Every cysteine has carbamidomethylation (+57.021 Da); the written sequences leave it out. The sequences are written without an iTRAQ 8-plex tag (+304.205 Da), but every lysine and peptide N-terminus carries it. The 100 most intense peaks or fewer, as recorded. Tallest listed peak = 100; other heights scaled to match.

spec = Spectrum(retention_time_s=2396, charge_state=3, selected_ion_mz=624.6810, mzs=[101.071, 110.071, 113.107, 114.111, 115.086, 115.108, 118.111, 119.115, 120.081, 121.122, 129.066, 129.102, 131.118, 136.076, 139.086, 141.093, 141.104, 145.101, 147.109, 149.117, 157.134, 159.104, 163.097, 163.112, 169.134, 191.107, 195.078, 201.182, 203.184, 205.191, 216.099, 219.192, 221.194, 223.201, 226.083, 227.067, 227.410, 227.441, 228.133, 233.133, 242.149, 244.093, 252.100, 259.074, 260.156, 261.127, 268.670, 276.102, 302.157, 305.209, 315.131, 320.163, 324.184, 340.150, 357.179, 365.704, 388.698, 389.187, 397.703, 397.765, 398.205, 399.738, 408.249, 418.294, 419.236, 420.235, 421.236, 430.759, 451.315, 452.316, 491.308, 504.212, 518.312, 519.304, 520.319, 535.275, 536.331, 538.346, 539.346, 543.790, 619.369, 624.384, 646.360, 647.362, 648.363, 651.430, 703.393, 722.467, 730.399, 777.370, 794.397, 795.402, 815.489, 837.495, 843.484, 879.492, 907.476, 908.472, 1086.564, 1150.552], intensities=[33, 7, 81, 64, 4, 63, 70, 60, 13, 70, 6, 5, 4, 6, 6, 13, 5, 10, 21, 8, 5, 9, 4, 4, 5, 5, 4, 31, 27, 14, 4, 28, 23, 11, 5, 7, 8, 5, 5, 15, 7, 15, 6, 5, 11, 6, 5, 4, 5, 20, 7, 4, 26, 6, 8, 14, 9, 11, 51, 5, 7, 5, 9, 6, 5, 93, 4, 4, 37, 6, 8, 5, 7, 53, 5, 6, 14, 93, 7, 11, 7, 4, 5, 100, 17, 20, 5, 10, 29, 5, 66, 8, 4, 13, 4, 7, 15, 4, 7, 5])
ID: DVQM(+15.99)LQDAISK (secure)
Modifications: oxidation on M4 | Calculated monoisotopic mass: 1871.0284 Da | Mass error: -3.8 ppm | Share of listed intensity explained: 66% | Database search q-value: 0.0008 | Source protein: Hsp90 co-chaperone Cdc37 (CDC37, A0A452DMC5) | Residues the ladder does not order: none
Fragment annotation:
imm(Q) 101.071
reporter 113.107
reporter 114.111
reporter 115.108
reporter 118.111
reporter 119.115
reporter 121.122
internal VQ 228.133
internal M(+15.99)L-CO 233.133
internal LQ 242.149
internal QD 244.093
internal M(+15.99)L 261.127
internal QM(+15.99) 276.102
intact tag 305.209
b1 420.235
b1 isotope 421.236
y1 451.315
y1 isotope 452.316
a2 491.308
internal M(+15.99)LQD 504.212
b2 519.304
y2 538.346
y2 isotope 539.346
a3 619.369
b3 647.362
b3 isotope 648.363
y3 651.430
y4 722.467
b4-CH4SO 730.399
b4-NH3 777.370
b4 794.397
b4 isotope 795.402
y5 837.495
b5-CH4SO 843.484
b5 907.476
b5 isotope 908.472
b7-CH4SO 1086.564

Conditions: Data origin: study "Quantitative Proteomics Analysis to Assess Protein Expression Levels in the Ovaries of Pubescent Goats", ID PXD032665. The sample comes from Capra hircus. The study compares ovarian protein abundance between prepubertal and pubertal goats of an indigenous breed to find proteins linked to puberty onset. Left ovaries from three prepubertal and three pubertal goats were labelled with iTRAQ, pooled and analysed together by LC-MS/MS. The sample: strain: Anhui white goat; material: ovary; itraq mix: prepubertal and pubertal ovaries. Digestion enzyme: trypsin. The measurements were made on Q Exactive HF.